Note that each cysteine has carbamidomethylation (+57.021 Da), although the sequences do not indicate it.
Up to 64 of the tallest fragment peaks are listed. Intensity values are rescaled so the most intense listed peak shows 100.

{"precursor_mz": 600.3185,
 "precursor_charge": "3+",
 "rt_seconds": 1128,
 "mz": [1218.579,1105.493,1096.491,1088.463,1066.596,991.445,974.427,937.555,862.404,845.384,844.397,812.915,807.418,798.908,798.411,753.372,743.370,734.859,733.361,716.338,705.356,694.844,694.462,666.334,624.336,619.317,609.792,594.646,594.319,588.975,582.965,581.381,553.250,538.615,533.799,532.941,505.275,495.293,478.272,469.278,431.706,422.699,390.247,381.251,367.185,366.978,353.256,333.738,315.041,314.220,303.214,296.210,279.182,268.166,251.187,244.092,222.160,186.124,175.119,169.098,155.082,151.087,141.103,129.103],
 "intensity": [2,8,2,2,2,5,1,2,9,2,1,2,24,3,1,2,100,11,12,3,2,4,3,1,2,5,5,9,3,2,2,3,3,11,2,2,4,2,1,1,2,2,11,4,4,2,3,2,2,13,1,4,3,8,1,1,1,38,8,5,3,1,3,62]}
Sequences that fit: {"GKKPGIINEENNDSKR": 0.99}
Elemental formula: C74H127N25O27
Calculated mass: 1797.9333 Da
Precursor mass error: +0.2 ppm
Explained intensity: 79%
Stretches of unproven order: G1-K2
Identified fragments: 155.082: int PG, 169.098: b2-17, 175.119: y1, 186.124: b2, 244.092: int NE, 268.166: int PGI, 296.210: b3-18, 303.214: y2, 314.220: b3, 367.185: y6^2+, 381.251: int PGII, 390.247: y3, 422.699: y7-18^2+, 431.706: y7^2+, 469.278: b9^2+, 495.293: int PGIIN, 505.275: y4, 533.799: b10^2+, 538.615: y14^3+, 553.250: y9^2+, 581.381: b6, 594.319: precursor-18^3+, 594.646: precursor-17^3+, 609.792: y10^2+, 619.317: y5, 624.336: int PGIINE, 666.334: y11^2+, 694.462: b7, 694.844: y12^2+, 705.356: b13^2+, 716.338: y6-17, 733.361: y6, 734.859: y13-17^2+, 743.370: y13^2+, 798.411: y14-18^2+, 798.908: y14-17^2+, 807.418: y14^2+, 812.915: b15^2+, 844.397: y7-18, 845.384: y7-17, 862.404: y7, 937.555: b9, 974.427: y8-17, 991.445: y8, 1066.596: b10, 1088.463: y9-17, 1105.493: y9, 1218.579: y10

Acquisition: Sample organism: Homo sapiens. Digestion was done with trypsin. Dissociation method: HCD.